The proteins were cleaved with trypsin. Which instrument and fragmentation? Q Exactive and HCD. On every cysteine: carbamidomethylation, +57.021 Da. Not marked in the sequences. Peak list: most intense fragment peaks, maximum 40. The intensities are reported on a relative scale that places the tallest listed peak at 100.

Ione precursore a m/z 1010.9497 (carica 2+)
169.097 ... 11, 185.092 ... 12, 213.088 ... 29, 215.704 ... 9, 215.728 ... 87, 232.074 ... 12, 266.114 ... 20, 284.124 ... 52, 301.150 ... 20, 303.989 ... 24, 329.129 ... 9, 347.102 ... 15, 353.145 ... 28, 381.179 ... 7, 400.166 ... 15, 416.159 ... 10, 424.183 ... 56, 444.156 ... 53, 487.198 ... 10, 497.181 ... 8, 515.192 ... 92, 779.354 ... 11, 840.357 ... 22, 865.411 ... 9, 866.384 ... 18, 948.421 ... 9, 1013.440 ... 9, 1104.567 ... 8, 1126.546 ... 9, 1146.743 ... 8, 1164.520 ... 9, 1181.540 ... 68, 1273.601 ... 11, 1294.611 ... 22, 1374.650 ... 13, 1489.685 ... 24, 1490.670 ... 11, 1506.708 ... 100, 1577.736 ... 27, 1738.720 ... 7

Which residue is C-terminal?
Residue: asparagine (N).

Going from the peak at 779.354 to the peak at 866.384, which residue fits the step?
The match is serine (S): gap 87.030, residue mass 87.032.

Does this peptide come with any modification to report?
None to report.

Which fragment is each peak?
  381.179 y3 +FTN
  779.354 y7
  866.384 y8 +S
  1013.440 y9 +F
  1181.540 y11 +PA
  1294.611 y12 +L
  1506.708 y14 +PD
  1577.736 y15 +A
  213.088 b2 +DP
  284.124 b3 +A
  444.156 b4 +C
  515.192 b5 +A
  840.357 b8 +PDL
  1164.520 y11-NH3
  1489.685 y14-NH3
  266.114 b3-H2O
  497.181 b5-H2O
  185.092 a2
  416.159 a4
  487.198 a5
  169.097 int. PA
  232.074 int. AC
  329.129 int. PAC
  400.166 int. PACA

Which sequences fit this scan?
DPACAPDLPAFSHGGFFTN [confident]

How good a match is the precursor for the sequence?
Theory gives m/z 1010.9465; the error is then +3.1 ppm.

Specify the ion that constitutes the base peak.
m/z 1506.708 corresponds to y14, i.e. the last 14 residues (PDLPAFSHGGFFTN), charge 1+.